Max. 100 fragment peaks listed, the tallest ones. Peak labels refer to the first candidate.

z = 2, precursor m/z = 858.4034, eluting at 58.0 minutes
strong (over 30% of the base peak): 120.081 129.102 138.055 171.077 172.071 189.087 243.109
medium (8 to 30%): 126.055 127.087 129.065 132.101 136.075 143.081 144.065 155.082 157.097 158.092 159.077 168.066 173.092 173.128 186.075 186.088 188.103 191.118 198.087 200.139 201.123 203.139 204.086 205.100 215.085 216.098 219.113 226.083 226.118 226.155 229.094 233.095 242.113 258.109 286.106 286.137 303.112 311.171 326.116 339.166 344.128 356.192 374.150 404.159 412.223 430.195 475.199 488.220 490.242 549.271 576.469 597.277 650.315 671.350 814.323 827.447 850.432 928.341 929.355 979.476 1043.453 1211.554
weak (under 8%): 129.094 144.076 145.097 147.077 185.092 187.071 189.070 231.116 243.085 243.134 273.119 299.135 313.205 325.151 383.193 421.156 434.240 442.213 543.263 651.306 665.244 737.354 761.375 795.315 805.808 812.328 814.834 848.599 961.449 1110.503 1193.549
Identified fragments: y(1)+ (132.101) | y(2)+ (203.139) | b(2)+ (219.113) | b(4)+ (434.240) | b(5)+ (549.271) | b(6)+ (650.315) | b(7)+ (737.354) | b(8)+ (850.432) | b(9)+ (979.476) | b(9)++ (490.242) | b(10)+ (1110.503) | b(11)+ (1211.554) | y(4)-H2O+ (356.192) | y(5)-NH3+ (488.220) | b(9)-H2O+ (961.449) | b(11)-H2O+ (1193.549) | b(11)-H2O++ (597.277) | a(2)+ (191.118) | F immonium (120.081)
Top candidate: FAKSDTSLEMTMGNAL
Posterior probability: 0.99
Modifications: none
Chemical formula: C72H118N18O26S2
Calculated mass: 1714.7906 Da
Backbone bonds with an ion: 11 of 15
Observed mass: 1714.792 Da
Order taken from the database: F1-A2, K3-S4, M12-N14

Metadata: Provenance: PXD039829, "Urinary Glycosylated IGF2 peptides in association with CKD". The biological material was derived from Homo sapiens. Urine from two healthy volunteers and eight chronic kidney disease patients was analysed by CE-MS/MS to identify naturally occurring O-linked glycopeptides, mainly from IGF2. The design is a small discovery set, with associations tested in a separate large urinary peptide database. Recorded for this sample: material: urine; method: CE-MS/MS, Orbitrap Velos, positive mode, HCD. The spectra come from peptides that were not subjected to protease digestion.